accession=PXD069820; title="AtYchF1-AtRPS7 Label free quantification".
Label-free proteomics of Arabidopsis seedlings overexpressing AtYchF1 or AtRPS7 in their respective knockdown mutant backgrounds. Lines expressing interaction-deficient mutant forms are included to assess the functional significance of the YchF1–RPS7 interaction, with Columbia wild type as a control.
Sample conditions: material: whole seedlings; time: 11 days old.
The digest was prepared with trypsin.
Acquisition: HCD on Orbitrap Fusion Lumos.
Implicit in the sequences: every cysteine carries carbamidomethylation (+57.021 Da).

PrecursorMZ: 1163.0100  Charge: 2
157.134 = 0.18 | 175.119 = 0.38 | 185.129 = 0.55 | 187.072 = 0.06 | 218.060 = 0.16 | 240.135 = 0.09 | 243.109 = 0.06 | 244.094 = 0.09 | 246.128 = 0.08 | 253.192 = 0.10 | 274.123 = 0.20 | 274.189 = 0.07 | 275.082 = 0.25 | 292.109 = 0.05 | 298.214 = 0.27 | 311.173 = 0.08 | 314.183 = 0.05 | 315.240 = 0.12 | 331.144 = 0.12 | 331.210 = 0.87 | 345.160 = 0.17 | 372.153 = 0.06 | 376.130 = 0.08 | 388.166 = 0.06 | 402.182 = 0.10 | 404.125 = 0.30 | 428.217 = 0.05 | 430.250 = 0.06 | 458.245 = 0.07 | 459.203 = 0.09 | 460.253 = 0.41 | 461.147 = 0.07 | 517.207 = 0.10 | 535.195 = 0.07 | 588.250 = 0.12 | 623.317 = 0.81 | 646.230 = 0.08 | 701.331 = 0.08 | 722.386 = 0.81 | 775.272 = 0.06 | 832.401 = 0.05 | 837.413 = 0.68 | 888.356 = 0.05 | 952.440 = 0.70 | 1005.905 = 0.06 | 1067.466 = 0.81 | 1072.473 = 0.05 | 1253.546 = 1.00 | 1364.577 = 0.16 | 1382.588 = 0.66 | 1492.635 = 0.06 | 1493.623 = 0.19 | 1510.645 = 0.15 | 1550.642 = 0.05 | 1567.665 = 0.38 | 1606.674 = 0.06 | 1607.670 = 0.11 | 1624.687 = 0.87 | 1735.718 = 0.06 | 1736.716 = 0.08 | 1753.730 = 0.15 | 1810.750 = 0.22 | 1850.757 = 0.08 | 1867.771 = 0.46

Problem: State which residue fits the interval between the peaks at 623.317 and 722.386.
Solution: The match is valine (V): gap 99.069, residue mass 99.068.

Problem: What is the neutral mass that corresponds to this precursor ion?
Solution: 2324.005 Da; that is (m/z − 1.00728) times 2.

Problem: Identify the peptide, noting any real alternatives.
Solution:
- LALCGGEGGQEWDDDVYEGVR | 0.99

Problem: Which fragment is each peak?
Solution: {"157.13": "a2", "175.12": "y1", "185.13": "b2", "187.07": "GE internal", "218.06": "CG internal", "243.11": "GGQ internal", "244.09": "GGE internal", "246.13": "LC-CO internal", "274.12": "LC internal", "274.19": "y2", "275.08": "CGG internal", "298.21": "b3", "314.18": "y3-NH3", "331.14": "LCG internal", "331.21": "y3", "345.16": "ALC internal", "372.15": "EGGQ internal", "388.17": "LCGG internal", "402.18": "ALCG internal", "404.13": "CGGE internal", "430.25": "a4", "458.25": "b4", "460.25": "y4", "623.32": "y5", "701.33": "b7", "722.39": "y6", "837.41": "y7", "952.44": "y8", "1005.91": "y18-NH3++", "1067.47": "y9", "1072.47": "b11", "1253.55": "y10", "1364.58": "y11-H2O", "1382.59": "y11", "1492.64": "y12-H2O", "1493.62": "y12-NH3", "1510.65": "y12", "1550.64": "y13-NH3", "1567.67": "y13", "1606.67": "y14-H2O", "1607.67": "y14-NH3", "1624.69": "y14", "1735.72": "y15-H2O", "1736.72": "y15-NH3", "1753.73": "y15", "1810.75": "y16", "1850.76": "y17-NH3", "1867.77": "y17"}